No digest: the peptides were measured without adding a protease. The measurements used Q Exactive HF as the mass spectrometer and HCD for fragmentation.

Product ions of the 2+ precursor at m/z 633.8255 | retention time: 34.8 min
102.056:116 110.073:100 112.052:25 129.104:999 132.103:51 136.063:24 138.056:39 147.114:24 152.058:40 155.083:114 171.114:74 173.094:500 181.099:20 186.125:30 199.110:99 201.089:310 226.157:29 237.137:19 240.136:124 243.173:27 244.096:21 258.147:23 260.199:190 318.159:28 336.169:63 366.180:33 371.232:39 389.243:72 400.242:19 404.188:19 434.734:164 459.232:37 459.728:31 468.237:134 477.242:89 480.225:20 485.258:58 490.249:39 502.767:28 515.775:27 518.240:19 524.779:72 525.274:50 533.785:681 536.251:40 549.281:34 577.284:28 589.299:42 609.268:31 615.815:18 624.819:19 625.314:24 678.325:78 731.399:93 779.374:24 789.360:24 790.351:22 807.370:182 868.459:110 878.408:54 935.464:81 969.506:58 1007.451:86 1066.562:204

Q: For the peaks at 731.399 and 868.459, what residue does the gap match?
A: The observed gap, 137.060, agrees with the residue mass of histidine (H), 137.059.

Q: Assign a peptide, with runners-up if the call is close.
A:
  AEPTHVNEEKL (99%)

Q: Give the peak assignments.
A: {"132.103": "y1", "260.199": "y2", "389.243": "y3", "731.399": "y6", "868.459": "y7", "434.734": "y7^2", "969.506": "y8", "485.258": "y8^2", "1066.562": "y9", "533.785": "y9^2", "201.089": "b2", "536.251": "b5", "878.408": "b8", "1007.451": "b9", "243.173": "y2-NH3", "371.232": "y3-H2O", "524.779": "y9-H2O^2", "525.274": "y9-NH3^2", "589.299": "y10-H2O^2", "518.240": "b5-H2O", "366.180": "b7-H2O^2", "173.094": "a2", "624.819": "prec-H2O^2", "625.314": "prec-NH3^2", "171.114": "int PT-CO", "181.099": "int PT-H2O", "199.110": "int PT", "237.137": "int HV", "240.136": "int EK-H2O", "244.096": "int NE", "258.147": "int EK", "318.159": "int PTH-H2O", "336.169": "int PTH", "480.225": "int HVNE", "549.281": "int PTHVN", "678.325": "int PTHVNE", "102.056": "imm. E", "110.073": "imm. H"}

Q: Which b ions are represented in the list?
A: b2, b5, b8 and b9.

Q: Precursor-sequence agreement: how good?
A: Theoretical m/z = 633.8199, thus error = +8.9 ppm.